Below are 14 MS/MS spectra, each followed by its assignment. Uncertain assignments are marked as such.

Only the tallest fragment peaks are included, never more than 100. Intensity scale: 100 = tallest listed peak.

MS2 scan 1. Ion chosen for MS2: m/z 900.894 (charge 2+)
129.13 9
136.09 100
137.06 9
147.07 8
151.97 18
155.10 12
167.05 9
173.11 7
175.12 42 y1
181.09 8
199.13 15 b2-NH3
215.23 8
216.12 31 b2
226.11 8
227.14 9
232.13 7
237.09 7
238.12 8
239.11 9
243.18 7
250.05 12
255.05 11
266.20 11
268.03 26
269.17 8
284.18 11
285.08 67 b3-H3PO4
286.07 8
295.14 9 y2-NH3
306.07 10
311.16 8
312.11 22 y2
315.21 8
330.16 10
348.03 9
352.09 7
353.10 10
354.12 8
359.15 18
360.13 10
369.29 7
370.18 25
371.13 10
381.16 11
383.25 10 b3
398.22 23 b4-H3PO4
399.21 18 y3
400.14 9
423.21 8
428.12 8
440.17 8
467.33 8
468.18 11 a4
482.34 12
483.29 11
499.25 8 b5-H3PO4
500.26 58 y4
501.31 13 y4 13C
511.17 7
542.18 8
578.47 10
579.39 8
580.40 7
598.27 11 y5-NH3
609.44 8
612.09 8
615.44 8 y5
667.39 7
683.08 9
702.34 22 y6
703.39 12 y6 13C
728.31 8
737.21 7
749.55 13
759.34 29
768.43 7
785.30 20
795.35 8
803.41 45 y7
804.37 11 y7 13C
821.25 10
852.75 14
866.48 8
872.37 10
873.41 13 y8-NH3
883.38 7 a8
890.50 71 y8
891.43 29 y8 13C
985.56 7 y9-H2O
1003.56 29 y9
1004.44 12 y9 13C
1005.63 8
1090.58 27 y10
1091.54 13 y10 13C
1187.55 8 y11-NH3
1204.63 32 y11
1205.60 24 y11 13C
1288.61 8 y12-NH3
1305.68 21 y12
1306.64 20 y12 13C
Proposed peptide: SQS(ph)LTNSLSTSDTSHR [favoured, 80%] or SQSLT(ph)NSLSTSDTSHR [outside chance, 15%]
The fragments leave the site open.

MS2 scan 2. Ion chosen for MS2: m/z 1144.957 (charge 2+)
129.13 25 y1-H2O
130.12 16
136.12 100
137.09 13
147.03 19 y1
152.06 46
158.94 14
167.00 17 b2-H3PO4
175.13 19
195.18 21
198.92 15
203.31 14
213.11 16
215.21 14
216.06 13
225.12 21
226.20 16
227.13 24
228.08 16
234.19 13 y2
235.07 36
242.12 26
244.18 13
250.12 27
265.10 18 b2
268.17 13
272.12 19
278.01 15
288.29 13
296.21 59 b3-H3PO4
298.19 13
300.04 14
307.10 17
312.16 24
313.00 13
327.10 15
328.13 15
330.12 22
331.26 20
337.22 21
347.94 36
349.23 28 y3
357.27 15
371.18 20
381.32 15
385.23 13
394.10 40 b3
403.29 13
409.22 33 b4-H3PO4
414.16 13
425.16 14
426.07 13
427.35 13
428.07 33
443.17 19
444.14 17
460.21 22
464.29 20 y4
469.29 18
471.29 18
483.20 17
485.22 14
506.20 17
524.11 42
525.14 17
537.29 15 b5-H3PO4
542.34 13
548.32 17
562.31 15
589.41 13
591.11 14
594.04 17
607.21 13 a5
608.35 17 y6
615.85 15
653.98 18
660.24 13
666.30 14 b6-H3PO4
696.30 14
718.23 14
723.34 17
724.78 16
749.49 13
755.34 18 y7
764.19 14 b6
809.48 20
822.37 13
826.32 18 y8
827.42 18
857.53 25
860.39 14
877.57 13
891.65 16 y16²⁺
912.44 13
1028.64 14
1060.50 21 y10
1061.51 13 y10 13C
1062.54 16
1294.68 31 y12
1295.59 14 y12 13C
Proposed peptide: S(ph)PELQEDDPHSFAFGSDDSK at M+1 [secure, 99%]

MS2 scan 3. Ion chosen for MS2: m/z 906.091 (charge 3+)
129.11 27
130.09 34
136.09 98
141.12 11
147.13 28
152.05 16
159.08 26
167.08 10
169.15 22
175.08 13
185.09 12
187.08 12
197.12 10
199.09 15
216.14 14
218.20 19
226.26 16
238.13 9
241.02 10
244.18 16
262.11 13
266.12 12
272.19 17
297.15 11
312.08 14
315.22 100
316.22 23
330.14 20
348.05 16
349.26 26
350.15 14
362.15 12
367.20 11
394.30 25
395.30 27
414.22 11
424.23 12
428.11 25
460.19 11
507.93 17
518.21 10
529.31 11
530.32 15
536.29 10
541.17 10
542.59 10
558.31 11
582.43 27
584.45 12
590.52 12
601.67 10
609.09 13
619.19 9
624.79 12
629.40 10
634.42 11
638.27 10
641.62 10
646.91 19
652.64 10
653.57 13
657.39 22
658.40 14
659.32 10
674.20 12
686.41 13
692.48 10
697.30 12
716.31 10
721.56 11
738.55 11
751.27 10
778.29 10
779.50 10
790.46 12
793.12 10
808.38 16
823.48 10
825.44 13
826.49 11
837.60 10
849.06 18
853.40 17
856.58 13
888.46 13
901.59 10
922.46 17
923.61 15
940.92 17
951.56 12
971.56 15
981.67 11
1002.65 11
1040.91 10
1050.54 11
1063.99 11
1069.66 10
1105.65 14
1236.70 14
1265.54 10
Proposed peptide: unknown

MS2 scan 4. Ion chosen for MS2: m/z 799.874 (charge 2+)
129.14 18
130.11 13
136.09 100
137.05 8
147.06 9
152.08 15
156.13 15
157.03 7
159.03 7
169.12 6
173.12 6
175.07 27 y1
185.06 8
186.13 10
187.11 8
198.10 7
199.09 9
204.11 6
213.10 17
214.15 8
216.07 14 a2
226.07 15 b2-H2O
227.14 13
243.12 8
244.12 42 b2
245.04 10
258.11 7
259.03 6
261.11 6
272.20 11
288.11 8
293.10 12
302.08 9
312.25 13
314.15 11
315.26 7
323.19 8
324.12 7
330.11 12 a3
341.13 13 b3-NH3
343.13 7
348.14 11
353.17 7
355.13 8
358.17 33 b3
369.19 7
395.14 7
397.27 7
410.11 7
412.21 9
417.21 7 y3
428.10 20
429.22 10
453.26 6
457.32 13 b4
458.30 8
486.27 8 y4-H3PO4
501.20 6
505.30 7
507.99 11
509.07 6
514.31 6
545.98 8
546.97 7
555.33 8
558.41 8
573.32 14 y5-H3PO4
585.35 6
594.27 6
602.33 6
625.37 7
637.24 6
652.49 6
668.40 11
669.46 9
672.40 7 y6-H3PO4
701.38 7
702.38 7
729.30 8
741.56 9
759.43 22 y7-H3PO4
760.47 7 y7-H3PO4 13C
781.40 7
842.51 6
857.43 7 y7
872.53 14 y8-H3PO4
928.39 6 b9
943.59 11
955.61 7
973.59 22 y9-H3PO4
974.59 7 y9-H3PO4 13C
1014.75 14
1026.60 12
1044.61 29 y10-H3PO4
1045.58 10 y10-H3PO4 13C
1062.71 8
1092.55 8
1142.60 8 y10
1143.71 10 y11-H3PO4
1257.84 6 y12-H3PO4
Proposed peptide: NENVATLSVSS(ph)LER [favoured, 80%] or NENVATLSVS(ph)SLER [outside chance, 15%]
The fragments leave the site open.

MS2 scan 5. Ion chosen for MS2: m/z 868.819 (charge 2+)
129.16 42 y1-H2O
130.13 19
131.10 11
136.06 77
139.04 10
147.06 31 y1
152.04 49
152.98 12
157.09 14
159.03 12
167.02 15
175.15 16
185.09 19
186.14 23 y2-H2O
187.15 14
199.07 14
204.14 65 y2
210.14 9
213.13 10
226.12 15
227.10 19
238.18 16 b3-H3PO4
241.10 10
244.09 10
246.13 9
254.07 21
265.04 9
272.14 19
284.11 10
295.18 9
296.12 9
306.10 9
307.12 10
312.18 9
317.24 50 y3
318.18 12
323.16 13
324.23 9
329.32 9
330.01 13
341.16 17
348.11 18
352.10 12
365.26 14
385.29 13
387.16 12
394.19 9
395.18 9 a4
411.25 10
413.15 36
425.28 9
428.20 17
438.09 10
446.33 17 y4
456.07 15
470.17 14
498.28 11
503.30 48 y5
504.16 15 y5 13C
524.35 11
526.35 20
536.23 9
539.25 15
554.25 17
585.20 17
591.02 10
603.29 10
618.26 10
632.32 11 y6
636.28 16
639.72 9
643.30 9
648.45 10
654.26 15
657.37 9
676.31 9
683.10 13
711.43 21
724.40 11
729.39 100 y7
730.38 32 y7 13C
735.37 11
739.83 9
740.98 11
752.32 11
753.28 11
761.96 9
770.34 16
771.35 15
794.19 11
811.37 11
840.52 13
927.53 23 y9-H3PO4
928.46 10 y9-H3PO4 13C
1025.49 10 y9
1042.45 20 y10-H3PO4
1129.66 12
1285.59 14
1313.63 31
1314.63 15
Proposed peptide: GT(ph)PSSSDS(ph)EPEGELGK [uncertain, 55%] or GTPS(ph)SSDS(ph)EPEGELGK [outside chance, 25%] or GTPSS(ph)SDS(ph)EPEGELGK [outside chance, 5%] or GTPSSS(ph)DS(ph)EPEGELGK [outside chance, 5%]
The fragments leave the site open.

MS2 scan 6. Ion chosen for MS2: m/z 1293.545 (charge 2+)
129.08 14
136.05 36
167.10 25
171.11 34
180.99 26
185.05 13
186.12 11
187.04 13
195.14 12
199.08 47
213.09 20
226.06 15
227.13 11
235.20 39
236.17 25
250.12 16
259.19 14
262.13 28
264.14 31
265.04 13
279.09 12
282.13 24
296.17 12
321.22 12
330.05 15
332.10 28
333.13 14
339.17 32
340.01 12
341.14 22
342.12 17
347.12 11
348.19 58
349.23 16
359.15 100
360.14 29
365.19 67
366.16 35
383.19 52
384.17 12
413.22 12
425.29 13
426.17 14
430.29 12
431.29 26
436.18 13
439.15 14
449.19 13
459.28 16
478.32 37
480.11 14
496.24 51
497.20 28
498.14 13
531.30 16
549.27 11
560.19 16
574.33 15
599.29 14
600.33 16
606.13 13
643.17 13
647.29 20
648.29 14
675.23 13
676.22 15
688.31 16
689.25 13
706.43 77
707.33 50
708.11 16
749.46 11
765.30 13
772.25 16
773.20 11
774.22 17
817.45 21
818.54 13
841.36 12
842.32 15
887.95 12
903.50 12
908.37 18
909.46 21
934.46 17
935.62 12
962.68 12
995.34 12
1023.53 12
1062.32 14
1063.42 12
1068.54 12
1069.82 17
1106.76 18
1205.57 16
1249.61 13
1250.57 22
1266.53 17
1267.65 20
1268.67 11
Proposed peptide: no confident match

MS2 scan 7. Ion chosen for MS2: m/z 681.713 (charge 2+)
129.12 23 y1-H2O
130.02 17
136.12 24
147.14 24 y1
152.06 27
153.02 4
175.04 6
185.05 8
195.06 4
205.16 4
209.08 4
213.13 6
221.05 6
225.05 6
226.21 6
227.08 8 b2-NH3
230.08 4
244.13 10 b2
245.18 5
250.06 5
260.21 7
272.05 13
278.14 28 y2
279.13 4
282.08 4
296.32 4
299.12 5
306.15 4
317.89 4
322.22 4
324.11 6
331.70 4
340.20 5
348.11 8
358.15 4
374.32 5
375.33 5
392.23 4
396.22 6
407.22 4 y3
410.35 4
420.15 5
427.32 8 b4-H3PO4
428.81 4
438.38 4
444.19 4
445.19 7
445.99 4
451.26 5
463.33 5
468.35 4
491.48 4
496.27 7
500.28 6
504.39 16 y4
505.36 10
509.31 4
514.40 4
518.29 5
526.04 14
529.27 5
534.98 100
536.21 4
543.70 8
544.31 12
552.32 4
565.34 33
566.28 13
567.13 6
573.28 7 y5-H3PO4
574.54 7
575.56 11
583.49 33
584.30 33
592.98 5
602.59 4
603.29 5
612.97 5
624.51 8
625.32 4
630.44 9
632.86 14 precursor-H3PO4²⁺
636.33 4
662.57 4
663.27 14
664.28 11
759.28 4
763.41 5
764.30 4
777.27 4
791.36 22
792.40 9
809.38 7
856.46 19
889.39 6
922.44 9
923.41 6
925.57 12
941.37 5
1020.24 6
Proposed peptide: SRS(ph)NS(ph)S(ph)PEMK [uncertain, 50%] or S(ph)RSNS(ph)S(ph)PEMK [uncertain, 40%] or S(ph)RS(ph)NSS(ph)PEMK [outside chance, 5%]
The fragments leave the site open.

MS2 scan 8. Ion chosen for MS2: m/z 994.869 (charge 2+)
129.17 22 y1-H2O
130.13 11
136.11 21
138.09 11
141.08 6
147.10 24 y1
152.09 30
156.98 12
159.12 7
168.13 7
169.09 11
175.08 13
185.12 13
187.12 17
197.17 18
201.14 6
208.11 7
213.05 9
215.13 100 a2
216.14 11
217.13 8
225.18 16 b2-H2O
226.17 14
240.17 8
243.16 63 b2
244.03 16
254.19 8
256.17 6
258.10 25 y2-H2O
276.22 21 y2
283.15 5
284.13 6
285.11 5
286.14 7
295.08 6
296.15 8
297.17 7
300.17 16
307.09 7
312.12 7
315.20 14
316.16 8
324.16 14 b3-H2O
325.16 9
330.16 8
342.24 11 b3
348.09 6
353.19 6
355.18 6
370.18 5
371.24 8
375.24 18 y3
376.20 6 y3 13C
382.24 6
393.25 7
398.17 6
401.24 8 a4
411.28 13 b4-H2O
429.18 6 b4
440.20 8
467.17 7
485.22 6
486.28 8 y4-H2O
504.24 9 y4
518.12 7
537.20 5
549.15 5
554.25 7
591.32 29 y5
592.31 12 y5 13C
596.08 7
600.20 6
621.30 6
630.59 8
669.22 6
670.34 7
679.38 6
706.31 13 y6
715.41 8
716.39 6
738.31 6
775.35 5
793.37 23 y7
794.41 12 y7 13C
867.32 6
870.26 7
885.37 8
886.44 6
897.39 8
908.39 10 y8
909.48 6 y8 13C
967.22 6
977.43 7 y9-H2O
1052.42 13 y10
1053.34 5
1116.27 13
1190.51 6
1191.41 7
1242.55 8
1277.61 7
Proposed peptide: ELVSS(ph)SS(ph)SGSDSDSEVEK [outside chance, 15%] or ELVSSS(ph)S(ph)SGSDSDSEVEK [outside chance, 15%] or ELVSSSS(ph)S(ph)GSDSDSEVEK [outside chance, 15%] or ELVSS(ph)S(ph)SSGSDSDSEVEK [outside chance, 15%]
The fragments leave the site open.

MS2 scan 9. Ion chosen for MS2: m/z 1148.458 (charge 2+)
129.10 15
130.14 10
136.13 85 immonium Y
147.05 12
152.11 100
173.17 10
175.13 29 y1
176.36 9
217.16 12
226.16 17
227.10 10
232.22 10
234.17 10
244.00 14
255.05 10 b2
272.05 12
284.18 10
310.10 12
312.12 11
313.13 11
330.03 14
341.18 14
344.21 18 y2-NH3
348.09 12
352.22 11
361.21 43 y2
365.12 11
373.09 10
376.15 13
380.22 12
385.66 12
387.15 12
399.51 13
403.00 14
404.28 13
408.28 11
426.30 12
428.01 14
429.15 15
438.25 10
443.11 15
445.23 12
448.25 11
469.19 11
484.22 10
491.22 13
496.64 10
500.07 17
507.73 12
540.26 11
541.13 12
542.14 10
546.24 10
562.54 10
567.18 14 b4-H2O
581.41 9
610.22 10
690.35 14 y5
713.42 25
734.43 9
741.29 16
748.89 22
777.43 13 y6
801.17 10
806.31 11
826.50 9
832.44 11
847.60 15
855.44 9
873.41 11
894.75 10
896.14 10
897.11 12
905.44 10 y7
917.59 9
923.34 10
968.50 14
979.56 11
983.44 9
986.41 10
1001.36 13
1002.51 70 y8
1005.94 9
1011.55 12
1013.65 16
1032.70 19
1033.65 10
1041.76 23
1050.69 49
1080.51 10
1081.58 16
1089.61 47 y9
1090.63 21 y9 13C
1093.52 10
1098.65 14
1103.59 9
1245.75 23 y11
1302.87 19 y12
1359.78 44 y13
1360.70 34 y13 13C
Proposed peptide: S(ph)SYS(ph)SQHGGGVSPQSLSEWR [outside chance, 25%] or S(ph)S(ph)YSSQHGGGVSPQSLSEWR [outside chance, 25%] or S(ph)SYSS(ph)QHGGGVSPQSLSEWR [outside chance, 15%] or SS(ph)YS(ph)SQHGGGVSPQSLSEWR [outside chance, 10%]
The fragments leave the site open.

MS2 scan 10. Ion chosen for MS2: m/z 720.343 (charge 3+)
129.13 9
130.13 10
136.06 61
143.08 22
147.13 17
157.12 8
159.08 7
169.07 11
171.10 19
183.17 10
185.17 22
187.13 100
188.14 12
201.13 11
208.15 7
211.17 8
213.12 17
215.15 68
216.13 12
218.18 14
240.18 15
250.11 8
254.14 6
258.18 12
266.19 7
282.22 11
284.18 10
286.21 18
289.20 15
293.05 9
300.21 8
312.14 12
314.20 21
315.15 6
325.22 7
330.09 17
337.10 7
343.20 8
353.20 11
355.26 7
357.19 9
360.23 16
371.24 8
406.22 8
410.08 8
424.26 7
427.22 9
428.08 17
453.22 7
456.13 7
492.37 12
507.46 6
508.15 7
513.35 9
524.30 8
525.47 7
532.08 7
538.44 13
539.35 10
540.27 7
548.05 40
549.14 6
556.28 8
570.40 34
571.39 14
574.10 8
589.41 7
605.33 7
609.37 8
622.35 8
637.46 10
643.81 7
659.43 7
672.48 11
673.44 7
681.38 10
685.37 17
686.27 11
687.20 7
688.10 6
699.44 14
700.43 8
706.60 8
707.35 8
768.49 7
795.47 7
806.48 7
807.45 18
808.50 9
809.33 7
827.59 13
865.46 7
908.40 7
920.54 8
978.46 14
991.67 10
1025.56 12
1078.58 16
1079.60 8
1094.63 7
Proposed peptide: no confident match

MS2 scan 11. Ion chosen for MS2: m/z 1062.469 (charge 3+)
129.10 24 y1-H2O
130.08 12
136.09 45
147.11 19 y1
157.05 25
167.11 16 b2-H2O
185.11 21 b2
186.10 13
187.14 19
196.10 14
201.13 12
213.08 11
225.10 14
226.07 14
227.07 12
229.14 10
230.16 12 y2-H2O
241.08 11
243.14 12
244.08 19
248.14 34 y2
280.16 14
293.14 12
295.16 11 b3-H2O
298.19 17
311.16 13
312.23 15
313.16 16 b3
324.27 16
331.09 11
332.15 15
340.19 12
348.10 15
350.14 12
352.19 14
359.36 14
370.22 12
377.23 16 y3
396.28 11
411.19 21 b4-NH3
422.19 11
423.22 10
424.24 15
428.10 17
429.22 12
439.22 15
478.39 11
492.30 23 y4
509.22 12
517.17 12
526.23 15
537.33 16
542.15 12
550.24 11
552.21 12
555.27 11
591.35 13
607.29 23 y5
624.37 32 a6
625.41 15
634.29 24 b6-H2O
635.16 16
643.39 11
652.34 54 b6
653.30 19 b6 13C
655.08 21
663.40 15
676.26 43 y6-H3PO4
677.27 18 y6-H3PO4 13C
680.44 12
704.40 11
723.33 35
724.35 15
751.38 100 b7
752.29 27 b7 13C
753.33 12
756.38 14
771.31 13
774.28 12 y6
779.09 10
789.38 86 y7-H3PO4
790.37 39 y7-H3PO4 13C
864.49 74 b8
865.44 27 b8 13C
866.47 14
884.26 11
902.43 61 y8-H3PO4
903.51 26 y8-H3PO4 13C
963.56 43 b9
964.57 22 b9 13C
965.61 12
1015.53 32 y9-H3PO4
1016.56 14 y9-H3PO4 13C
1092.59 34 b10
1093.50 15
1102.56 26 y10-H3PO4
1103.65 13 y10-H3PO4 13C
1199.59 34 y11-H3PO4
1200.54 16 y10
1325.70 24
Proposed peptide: ALQDSHVIVEGGS(ph)GEGQGSPSLLLS(ph)DDETK [favoured, 75%] or ALQDSHVIVEGGSGEGQGS(ph)PSLLLS(ph)DDETK [outside chance, 25%]
The fragments leave the site open.

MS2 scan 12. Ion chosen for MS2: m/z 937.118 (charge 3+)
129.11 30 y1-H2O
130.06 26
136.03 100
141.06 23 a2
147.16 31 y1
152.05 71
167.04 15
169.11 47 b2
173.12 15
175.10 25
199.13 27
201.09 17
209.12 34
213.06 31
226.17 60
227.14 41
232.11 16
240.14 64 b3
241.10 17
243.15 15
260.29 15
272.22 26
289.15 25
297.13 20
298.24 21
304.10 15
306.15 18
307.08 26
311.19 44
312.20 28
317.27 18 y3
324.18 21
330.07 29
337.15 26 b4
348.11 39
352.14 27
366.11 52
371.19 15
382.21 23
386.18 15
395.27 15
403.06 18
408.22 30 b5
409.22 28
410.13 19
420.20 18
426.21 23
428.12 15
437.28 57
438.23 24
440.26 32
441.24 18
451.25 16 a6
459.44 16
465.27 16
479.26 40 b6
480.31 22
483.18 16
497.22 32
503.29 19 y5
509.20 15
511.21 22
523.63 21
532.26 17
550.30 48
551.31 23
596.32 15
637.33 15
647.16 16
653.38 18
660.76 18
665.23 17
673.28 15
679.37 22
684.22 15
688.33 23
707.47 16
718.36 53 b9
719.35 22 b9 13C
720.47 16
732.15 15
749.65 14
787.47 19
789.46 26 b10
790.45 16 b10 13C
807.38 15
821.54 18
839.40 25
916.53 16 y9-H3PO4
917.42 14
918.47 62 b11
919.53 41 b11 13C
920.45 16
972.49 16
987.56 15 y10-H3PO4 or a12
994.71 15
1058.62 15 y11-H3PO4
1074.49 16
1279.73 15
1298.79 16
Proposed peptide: APAPAAPAAAEPQAEAPAAAASS(ph)EQSVAVK [uncertain, 55%] or APAPAAPAAAEPQAEAPAAAAS(ph)SEQSVAVK [outside chance, 30%] or APAPAAPAAAEPQAEAPAAAASSEQS(ph)VAVK [outside chance, 10%]
The fragments leave the site open.

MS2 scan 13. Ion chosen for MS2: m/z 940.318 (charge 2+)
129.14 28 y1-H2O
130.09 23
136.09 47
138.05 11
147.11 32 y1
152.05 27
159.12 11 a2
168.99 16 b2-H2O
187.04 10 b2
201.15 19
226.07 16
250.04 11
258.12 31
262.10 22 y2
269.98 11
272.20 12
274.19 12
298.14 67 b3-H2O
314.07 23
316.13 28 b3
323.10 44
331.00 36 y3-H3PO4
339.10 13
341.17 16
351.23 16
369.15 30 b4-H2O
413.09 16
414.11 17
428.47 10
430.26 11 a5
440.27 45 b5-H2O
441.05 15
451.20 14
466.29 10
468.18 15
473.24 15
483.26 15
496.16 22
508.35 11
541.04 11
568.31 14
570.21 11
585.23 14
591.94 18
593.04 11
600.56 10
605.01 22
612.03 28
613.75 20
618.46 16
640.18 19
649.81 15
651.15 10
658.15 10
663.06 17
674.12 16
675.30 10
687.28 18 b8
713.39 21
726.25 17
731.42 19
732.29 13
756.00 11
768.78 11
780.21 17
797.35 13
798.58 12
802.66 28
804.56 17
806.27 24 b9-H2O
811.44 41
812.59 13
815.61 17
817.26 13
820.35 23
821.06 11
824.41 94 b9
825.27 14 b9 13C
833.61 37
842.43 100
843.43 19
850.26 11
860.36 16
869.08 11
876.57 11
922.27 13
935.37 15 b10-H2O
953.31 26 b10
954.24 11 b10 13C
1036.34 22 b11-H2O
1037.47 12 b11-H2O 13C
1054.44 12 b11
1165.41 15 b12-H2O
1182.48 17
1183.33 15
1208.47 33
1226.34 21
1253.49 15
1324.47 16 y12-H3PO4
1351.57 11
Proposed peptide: EGEAAGGDHETEST(ph)S(ph)DK [uncertain, 40%] or EGEAAGGDHETES(ph)TS(ph)DK [outside chance, 30%] or EGEAAGGDHETES(ph)T(ph)SDK [outside chance, 15%] or EGEAAGGDHET(ph)ESTS(ph)DK [outside chance, 5%]
The fragments leave the site open.

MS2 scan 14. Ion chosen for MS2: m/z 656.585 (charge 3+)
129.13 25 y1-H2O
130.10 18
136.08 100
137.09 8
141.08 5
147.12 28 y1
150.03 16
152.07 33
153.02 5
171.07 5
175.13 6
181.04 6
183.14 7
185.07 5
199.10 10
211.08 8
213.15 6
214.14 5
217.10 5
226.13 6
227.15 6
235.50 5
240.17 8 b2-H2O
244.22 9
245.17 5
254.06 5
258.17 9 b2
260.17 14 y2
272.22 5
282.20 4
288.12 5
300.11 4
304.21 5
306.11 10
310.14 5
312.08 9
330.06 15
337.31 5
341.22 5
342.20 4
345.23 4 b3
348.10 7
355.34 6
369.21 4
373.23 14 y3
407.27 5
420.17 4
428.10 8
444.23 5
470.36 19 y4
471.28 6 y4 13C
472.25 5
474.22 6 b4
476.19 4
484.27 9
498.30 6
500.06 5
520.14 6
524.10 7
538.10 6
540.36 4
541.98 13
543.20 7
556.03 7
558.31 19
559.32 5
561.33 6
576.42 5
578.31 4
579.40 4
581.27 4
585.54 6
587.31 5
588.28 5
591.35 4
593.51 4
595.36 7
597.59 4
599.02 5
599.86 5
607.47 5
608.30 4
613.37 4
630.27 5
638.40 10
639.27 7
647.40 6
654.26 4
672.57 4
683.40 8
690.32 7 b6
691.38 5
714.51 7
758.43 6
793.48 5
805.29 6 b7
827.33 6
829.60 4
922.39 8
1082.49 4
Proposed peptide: KESESEDS(ph)S(ph)DDEPLIK [probable, 90%]

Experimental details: Derived from Mus musculus. The data come from Orbitrap Fusion Lumos. The fragment scans are low resolution (about ±0.5 m/z).